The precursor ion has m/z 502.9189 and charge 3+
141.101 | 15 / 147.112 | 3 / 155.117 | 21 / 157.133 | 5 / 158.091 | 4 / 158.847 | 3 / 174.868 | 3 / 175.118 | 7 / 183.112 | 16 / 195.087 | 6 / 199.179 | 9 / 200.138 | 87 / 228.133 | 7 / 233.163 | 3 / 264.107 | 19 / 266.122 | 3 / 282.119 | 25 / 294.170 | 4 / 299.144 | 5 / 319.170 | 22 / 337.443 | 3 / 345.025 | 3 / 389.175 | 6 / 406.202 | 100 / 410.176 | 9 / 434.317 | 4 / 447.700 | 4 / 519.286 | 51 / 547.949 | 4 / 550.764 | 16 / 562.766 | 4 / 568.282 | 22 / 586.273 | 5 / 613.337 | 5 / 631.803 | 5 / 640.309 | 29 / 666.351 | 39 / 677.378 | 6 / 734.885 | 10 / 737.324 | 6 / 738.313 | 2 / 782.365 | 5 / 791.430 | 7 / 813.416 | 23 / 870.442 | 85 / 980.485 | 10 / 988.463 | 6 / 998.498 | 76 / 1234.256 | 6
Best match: NISGHQGFFLSGSR - confident
Modifications: none
Calculated mass: 1505.7375 Da
Mass error: -1.8 ppm
Matched intensity: 78%
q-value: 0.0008
Precursor neutral mass: 1505.735 Da
Stretches of unproven order: N1-I2, S3-G4, G12-S13
Assigned peaks:
y4	406.202
a2	200.138
y8	870.442
y9	998.498
y5	519.286
y6	666.351
y12++	640.309
int. SGH	282.119
y7	813.416
y3	319.170
y10++	568.282
int. SGH-H2O	264.107
y9-H2O	980.485
int. SGHQ	410.176
y1	175.118
b2	228.133
b9	988.463
y4-NH3	389.175
int. GH	195.087
b11-NH3++	586.273
y1-NH3	158.091
int. HQ	266.122

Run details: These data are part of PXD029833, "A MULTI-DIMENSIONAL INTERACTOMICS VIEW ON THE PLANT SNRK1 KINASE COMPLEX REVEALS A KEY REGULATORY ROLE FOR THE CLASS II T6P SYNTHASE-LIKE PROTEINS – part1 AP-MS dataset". Sample origin: Arabidopsis thaliana. The study maps the protein interaction landscape of the plant SnRK1 kinase complex in Arabidopsis. This part holds affinity purification–mass spectrometry runs of GSrhino-tagged SnRK1 subunits and interactors, expressed in cell cultures or seedlings, with some experiments using DSP cross-linking or digitonin. The peptides result from digestion with trypsin.